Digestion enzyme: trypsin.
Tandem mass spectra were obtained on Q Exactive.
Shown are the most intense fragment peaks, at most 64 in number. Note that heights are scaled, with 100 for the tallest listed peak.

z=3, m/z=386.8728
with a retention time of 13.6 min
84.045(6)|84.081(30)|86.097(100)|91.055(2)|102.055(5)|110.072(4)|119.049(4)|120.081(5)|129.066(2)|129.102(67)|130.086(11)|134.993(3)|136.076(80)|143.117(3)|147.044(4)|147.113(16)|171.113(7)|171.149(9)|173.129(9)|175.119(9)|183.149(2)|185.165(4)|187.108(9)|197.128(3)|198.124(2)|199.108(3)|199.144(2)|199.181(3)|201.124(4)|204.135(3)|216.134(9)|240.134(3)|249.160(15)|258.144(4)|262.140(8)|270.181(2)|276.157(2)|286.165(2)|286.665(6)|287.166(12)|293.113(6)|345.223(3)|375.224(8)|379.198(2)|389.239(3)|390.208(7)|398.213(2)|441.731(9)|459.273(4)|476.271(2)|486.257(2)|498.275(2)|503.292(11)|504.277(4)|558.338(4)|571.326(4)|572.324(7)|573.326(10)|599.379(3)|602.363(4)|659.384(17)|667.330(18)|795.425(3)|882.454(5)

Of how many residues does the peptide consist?
The peptide is 9 residues long.

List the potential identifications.
YISKYELDK [99%]

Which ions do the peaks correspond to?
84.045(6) [imm E-H2O]|84.081(30) [imm K-NH3]|86.097(100) [imm L/I]|91.055(2) [n/a]|102.055(5) [imm E]|110.072(4) [n/a]|119.049(4) [n/a]|120.081(5) [n/a]|129.066(2) [n/a]|129.102(67) [y1-H2O]|130.086(11) [y1-NH3]|134.993(3) [n/a]|136.076(80) [imm Y]|143.117(3) [n/a]|147.044(4) [n/a]|147.113(16) [y1]|171.113(7) [n/a]|171.149(9) [n/a]|173.129(9) [internal IS-CO]|175.119(9) [n/a]|183.149(2) [n/a]|185.165(4) [n/a]|187.108(9) [n/a]|197.128(3) [n/a]|198.124(2) [internal SK-H2O]|199.108(3) [n/a]|199.144(2) [n/a]|199.181(3) [n/a]|201.124(4) [internal IS]|204.135(3) [n/a]|216.134(9) [internal SK]|240.134(3) [n/a]|249.160(15) [a2]|258.144(4) [n/a]|262.140(8) [y2]|270.181(2) [n/a]|276.157(2) [n/a]|286.165(2) [n/a]|286.665(6) [n/a]|287.166(12) [n/a]|293.113(6) [internal YE]|345.223(3) [n/a]|375.224(8) [y3]|379.198(2) [internal SKY]|389.239(3) [n/a]|390.208(7) [n/a]|398.213(2) [y6^2]|441.731(9) [y7^2]|459.273(4) [n/a]|476.271(2) [n/a]|486.257(2) [y4-H2O]|498.275(2) [y8^2]|503.292(11) [n/a]|504.277(4) [n/a]|558.338(4) [n/a]|571.326(4) [n/a]|572.324(7) [n/a]|573.326(10) [n/a]|599.379(3) [n/a]|602.363(4) [n/a]|659.384(17) [n/a]|667.330(18) [y5]|795.425(3) [y6]|882.454(5) [y7]

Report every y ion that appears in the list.
y1, y2, y3, y5, y6, y7 and y8.

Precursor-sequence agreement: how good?
With a calculated m/z of 386.8729, the error comes to -0.2 ppm.

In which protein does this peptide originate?
Complement C3 (C3, P01024), residues 1428 to 1436.

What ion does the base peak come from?
m/z 86.097 is due to imm L/I, that is, the immonium ion of leucine or isoleucine.